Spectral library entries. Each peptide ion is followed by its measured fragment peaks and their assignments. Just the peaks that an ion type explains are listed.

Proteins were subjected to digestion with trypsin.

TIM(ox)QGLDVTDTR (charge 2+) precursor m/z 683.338
158.092	4	y1-NH3
175.119	30	y1
187.144	83	a2
215.139	22	b2
276.101	23	int. M(ox)Q
276.166	100	y2
298.177	4	b3-CH4SO
333.124	11	int. M(ox)QG
362.174	10	b3
391.194	6	y3
492.238	15	y4
567.755	4	y10-NH3++
591.309	28	y5
706.338	31	y6
819.421	16	y7
876.441	52	y8
986.480	4	y9-H2O
987.477	22	y9-NH3
1004.497	17	y9
1087.537	22	y10-CH4SO
1151.535	10	y10
Reliability: almost certain